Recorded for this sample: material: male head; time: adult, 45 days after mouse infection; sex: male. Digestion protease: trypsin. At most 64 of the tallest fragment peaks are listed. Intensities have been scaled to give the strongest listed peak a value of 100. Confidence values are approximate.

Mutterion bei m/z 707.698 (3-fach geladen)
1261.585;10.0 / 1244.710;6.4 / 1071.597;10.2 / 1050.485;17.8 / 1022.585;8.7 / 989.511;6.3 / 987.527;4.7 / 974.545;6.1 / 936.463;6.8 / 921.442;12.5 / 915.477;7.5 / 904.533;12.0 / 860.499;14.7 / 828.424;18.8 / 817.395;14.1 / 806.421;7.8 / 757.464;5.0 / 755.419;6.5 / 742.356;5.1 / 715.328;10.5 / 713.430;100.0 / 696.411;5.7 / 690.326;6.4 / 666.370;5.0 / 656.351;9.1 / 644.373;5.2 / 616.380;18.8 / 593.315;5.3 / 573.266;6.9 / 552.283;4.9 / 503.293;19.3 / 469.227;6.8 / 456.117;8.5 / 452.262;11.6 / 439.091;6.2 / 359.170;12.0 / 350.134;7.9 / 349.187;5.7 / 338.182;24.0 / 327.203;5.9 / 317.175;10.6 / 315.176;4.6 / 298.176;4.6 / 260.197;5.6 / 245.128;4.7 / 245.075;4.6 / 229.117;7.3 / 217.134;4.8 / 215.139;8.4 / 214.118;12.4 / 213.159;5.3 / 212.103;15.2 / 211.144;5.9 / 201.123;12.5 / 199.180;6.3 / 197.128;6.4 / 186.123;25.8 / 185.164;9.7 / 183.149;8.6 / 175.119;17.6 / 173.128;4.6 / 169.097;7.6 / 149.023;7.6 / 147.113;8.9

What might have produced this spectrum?
KGYPFNVDEPNFPLTNLR (confidence 0.99)

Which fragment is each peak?
175.119 y1 +R
503.293 y4 +TNL
616.380 y5 +L
713.430 y6 +P
860.499 y7 +F
974.545 y8 +N
1071.597 y9 +P
186.123 b2 +KG
349.187 b3 +Y
593.315 b5 +PF
806.421 b7 +NV
921.442 b8 +D
1050.485 b9 +E
1261.585 b11 +PN
696.411 y6-17
169.097 b2-17
690.326 b6-17
183.149 internal PL-28
197.128 internal LT-18
211.144 internal PL
212.103 internal PN
214.118 internal NV
215.139 internal LT
217.134 internal PF-28
245.075 internal DE
245.128 internal PF
359.170 internal PFN
573.266 internal PFNVD

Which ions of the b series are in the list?
b2, b3, b5, b7, b8, b9 and b11.

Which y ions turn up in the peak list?
y1, y4, y5, y6, y7, y8 and y9.

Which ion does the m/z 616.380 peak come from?
Assignment for m/z 616.380: y5, i.e. the last 5 residues (LTNLR), charge 1+.